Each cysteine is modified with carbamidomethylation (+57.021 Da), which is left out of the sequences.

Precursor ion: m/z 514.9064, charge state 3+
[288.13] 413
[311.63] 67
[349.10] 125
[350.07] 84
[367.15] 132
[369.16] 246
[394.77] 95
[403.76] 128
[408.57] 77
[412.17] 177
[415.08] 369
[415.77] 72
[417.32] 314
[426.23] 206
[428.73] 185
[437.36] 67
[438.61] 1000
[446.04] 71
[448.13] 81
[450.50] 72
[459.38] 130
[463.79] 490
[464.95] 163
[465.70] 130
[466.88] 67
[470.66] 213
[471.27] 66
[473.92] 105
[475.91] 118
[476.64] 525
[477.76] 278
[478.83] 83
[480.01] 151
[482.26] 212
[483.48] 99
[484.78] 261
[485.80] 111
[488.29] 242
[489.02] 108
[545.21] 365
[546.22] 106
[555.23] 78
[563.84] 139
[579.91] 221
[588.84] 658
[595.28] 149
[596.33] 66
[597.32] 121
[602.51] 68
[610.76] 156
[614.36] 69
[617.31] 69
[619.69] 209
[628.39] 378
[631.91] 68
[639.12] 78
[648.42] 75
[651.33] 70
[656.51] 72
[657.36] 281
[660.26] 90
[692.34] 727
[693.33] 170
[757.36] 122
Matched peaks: y2 (288.13) | b3 (367.15) | y6++ (415.08) | y3 (417.32) | b7++ (426.23) | y10+++ (438.61) | y7++ (463.79) | y11+++ (476.64) | y4 (545.21) | y4 13C (546.22) | b9++ (563.84) | y9++ (588.84) | b5 (617.31) | b10++ (628.39) | y10++ (657.36) | y5 (692.34) | y5 13C (693.33)
Putative peptide: DNHYSPHFQEIR [99%]
Modified residues: none | Monoisotopic mass: 1541.7011 Da | Mass error: -2.4 ppm | Share of listed intensity explained: 52% | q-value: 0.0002

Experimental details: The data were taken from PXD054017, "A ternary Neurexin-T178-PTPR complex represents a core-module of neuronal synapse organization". Species listed for the study: Mus musculus and Rattus norvegicus. The sample: material: brain membrane fraction; treatment: affinity purification with anti-NRX1A; method: Orbitrap Elite, CID top10. Digestion protease: trypsin. Fragmented by CID. Fragments were measured at unit resolution, so match them within 0.5 m/z.